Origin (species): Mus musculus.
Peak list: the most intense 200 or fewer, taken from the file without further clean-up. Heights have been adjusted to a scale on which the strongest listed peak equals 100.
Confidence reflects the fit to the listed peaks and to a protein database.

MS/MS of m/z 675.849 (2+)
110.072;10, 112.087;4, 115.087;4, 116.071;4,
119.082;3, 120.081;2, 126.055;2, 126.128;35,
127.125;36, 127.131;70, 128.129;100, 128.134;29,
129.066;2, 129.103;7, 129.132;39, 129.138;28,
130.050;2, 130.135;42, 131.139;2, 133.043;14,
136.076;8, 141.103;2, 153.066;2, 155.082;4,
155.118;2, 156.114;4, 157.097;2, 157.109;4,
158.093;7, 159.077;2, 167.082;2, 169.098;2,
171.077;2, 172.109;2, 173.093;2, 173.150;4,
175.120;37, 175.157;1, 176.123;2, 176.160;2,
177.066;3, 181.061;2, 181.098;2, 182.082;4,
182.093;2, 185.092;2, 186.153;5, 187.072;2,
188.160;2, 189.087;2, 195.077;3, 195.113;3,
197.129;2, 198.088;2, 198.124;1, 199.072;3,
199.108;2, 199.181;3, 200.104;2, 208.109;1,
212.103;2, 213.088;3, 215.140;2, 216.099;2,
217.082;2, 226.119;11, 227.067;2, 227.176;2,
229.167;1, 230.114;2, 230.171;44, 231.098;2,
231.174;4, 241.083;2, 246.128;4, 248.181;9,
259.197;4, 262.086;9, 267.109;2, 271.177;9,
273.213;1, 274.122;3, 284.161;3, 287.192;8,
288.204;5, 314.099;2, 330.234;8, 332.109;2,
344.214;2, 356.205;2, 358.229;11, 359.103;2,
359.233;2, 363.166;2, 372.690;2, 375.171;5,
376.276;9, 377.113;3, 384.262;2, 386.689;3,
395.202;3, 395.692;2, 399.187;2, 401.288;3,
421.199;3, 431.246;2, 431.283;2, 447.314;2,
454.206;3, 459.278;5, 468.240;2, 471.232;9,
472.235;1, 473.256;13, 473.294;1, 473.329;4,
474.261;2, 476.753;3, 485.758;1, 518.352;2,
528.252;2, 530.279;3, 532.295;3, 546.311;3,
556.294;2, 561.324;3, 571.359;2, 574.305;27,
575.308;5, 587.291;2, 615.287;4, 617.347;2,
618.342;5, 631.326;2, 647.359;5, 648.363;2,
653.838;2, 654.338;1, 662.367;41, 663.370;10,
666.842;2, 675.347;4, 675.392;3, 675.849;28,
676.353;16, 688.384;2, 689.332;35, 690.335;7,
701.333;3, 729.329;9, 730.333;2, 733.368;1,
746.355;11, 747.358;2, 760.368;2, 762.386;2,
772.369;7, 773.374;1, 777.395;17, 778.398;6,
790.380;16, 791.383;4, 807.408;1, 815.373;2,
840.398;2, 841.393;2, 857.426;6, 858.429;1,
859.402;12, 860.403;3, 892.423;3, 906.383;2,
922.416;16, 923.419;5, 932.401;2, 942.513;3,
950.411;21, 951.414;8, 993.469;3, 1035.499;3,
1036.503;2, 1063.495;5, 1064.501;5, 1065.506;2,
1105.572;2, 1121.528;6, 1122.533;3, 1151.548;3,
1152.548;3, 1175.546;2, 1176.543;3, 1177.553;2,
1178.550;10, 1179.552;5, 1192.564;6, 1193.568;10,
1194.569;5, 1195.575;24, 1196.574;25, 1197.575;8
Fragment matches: 175.120 is y1 +R | 288.204 is y2 +I | 401.288 is y3 +I | 561.324 is y4 +C(cam) | 662.367 is y5 +T | 777.395 is y6 +N(deam) | 892.423 is y7 +N(deam) | 993.469 is y8 +T | 287.192 is b1 +(tmt)-G | 358.229 is b2 +A | 459.278 is b3 +T | 574.305 is b4 +N(deam) | 689.332 is b5 +N(deam) | 790.380 is b6 +T | 950.411 is b7 +C(cam) | 1063.495 is b8 +I | 157.109 is y1-H2O | 158.093 is y1-NH3 | 271.177 is y2-NH3 | 384.262 is y3-NH3 | 760.368 is y6-NH3 | 556.294 is b4-H2O | 772.369 is b6-H2O | 932.401 is b7-H2O | 259.197 is a1 | 330.234 is a2 | 431.283 is a3 | 546.311 is a4 | 762.386 is a6 | 922.416 is a7 | 1035.499 is a8 | 666.842 is p-H2O 2+ | 675.849 is p 2+ | 314.099 is internal TN(deam)N(deam)-H2O | 332.109 is internal TN(deam)N(deam) | 359.103 is internal N(deam)TC(cam)-H2O | 375.171 is internal TC(cam)I | 377.113 is internal N(deam)TC(cam) | 112.087 is Imm-R-NH3 | 133.043 is Imm-C(cam) | 230.171 is cleaved tag | 126.128 is reporter | 127.125 is reporter | 127.131 is reporter | 128.129 is reporter | 128.134 is reporter | 129.132 is reporter | 129.138 is reporter | 130.135 is reporter | 131.139 is reporter | 176.123 is y1 iso1 | 231.174 is cleaved tag iso1 | 359.233 is b2 iso1 | 575.308 is b4 iso1 | 663.370 is y5 iso1 | 676.353 is p 2+ iso1 | 690.335 is b5 iso1 | 773.374 is b6-H2O iso1 | 778.398 is y6 iso1 | 791.383 is b6 iso1 | 923.419 is a7 iso1 | 951.414 is b7 iso1 | 1036.503 is a8 iso1 | 1064.501 is b8 iso1 | 1065.506 is b8 iso2
Plausible peptides:
#1 (tmt)-GATN(deam)N(deam)TC(cam)IIR: 99%
Molecular formula: C52[13C]4H96N15[15N]O20S | Intensity explained: 64% | Source protein: Nuclear pore membrane glycoprotein 210 (Nup210, Q9QY81) | Position in protein: 1438-1447